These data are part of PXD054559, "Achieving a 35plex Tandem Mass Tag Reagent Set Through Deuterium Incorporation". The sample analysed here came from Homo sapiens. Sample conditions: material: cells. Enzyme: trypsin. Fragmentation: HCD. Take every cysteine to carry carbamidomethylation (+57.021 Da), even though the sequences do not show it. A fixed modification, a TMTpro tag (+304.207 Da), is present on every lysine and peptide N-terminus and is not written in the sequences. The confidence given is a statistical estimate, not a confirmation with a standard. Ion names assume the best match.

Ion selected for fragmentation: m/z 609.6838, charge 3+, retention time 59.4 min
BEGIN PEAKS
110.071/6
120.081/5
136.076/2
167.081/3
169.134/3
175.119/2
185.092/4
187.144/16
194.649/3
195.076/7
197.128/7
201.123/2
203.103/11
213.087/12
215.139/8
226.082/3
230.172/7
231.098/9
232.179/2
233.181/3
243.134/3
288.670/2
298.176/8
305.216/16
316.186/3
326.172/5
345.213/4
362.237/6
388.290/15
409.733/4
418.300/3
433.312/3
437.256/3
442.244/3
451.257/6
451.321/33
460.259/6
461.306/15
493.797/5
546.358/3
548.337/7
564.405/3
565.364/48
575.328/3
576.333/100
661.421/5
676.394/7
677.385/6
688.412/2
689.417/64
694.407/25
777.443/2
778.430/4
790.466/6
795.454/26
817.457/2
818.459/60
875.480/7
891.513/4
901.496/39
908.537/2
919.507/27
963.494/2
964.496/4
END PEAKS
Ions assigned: 451.321 -> y1; 565.364 -> y2; 694.407 -> y3; 795.454 -> y4; 908.537 -> y5; 362.237 -> b1; 461.306 -> b2; 576.333 -> b3; 689.417 -> b4; 818.459 -> b5; 919.507 -> b6; 676.394 -> y3-18; 677.385 -> y3-17; 777.443 -> y4-18; 778.430 -> y4-17; 891.513 -> y5-17; 901.496 -> b6-18; 433.312 -> a2; 548.337 -> a3; 661.421 -> a4; 790.466 -> a5; 187.144 -> int. TL-28; 197.128 -> int. TL-18; 203.103 -> int. ET-28; 213.087 -> int. ET-18; 215.139 -> int. TL; 231.098 -> int. ET; 243.134 -> int. LE; 298.176 -> int. TLT-18; 316.186 -> int. TLT; 305.216 -> intact tag
Possible identities:
* GVDLETLTENK	99%
Modified residues: only the fixed ones
Calculated mass: 1826.0282 Da
Precursor error: +0.7 ppm
Intensity explained: 81%
Backbone bonds with an ion: 10 of 10
Protein: SAM and SH3 domain-containing protein 1 (SASH1, O94885)
Observed mass: 1826.030 Da